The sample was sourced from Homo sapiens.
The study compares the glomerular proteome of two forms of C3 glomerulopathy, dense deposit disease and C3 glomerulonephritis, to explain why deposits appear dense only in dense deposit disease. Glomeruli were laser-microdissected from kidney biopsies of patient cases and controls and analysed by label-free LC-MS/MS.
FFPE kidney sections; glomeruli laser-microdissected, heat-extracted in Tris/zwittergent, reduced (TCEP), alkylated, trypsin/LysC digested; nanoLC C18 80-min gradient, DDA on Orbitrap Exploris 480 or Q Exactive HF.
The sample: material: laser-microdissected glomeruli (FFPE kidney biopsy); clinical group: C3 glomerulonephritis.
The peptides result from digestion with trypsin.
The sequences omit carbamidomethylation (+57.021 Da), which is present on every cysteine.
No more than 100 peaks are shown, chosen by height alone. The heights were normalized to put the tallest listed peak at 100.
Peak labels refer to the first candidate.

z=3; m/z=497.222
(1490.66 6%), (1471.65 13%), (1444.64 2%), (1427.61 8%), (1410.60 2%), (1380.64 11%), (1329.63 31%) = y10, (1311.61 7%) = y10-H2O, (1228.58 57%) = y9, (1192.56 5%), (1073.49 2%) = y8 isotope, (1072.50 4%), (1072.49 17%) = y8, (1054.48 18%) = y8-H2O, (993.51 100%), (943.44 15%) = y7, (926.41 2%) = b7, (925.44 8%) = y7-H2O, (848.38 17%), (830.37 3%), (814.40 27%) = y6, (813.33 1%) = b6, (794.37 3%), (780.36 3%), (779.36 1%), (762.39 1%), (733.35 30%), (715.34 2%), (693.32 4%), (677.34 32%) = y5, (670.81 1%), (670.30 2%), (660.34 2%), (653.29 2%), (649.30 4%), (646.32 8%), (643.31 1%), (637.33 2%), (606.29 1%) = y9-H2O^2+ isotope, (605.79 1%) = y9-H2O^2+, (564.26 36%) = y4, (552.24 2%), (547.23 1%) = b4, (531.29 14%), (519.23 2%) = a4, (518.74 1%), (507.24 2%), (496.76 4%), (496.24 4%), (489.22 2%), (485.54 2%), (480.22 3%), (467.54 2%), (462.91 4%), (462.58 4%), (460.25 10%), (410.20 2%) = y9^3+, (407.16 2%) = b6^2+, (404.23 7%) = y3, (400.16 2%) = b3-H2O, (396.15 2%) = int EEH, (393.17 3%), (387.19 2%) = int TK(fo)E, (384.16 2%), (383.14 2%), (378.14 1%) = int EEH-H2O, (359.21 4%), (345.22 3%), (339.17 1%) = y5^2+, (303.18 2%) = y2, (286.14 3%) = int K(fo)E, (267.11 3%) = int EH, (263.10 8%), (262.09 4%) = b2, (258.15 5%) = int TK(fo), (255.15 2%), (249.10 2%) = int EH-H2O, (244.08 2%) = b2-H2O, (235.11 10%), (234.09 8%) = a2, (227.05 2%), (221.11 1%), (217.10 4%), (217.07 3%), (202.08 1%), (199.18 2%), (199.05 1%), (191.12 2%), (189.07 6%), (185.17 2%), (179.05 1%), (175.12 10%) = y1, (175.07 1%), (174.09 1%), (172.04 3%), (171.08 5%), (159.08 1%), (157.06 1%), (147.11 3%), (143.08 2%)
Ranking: {"CTK(fo)EEHLCTQR": "90%"}
Chemical formula: C58H96N20O22S2 | Calculated monoisotopic mass: 1488.6449 Da | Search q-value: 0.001 | Source protein: Isoform 2 of Tropomyosin alpha-3 chain (TPM3, P06753-2)